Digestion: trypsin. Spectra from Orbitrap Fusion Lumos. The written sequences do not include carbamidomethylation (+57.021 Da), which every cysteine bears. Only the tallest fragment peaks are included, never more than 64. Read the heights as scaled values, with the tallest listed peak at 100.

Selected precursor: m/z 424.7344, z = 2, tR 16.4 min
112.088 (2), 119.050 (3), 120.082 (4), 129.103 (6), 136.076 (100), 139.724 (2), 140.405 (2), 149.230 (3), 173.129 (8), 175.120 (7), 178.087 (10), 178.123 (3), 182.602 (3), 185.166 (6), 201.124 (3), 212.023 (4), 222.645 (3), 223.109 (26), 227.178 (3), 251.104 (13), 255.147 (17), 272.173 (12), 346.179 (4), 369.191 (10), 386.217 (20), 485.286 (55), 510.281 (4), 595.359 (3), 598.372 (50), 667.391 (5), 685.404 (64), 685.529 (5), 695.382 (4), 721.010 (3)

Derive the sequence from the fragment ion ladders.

With a charge of 2+, the precursor at m/z 424.7344 amounts to 847.454 Da as a neutral molecule.

y ions in order from the C-terminus, measured from water plus a proton (19.018):
y1 175.120: +156.102 = R
y2 272.173: +97.053 = P
y3 386.217: +114.044 = N
y4 485.286: +99.069 = V
y5 598.372: +113.086 = L/I
y6 685.404: +87.032 = S
Final y -> MH+: 163.06 = Y

The match is the peptide YSIVNPR. Its calculated mass is 847.455 Da. The masses do not tell L from I, so that choice is not read from the ladders.

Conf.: very strong, 99%
Annotation:
112.088: imm(R-NH3)
136.076: imm(Y)
173.129: internal SI-CO
175.120: y1
201.124: internal SI
223.109: a2
251.104: b2
255.147: y2-NH3
272.173: y2
346.179: b3-H2O
369.191: y3-NH3
386.217: y3
485.286: y4
598.372: y5
667.391: y6-H2O
685.404: y6